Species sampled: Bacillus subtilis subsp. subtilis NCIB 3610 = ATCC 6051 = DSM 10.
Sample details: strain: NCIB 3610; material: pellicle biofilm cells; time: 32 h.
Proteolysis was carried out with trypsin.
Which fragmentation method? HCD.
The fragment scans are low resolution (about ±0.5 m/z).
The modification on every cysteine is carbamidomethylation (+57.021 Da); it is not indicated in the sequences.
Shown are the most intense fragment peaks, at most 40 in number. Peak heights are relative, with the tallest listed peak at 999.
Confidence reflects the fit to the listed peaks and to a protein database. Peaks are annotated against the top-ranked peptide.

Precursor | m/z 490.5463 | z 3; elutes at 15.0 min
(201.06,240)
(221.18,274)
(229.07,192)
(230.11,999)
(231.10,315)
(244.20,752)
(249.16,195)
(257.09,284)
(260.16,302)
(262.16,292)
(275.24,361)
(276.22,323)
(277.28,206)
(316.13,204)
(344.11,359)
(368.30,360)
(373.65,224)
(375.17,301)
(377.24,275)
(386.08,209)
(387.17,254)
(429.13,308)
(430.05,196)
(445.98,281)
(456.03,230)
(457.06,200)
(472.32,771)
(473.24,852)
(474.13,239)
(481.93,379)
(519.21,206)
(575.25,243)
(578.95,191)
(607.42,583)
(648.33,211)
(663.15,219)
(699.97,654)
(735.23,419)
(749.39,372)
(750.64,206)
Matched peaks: a3 (229.07), b3 (257.09), y2 (275.24), y6^2+ (375.17), y3-17 (387.17), y4 (519.21), y9^2+ (578.95), y10^2+ (607.42), y5 (648.33), y12^2+ (699.97), y6 (749.39)
Suggested sequence: AGQGM(+15.99)EMTEDEKK
Probability correct: 0.70
Next best: AGQGMEM(+15.99)TEDEKK, probability 0.25
The peaks do not settle the modification site.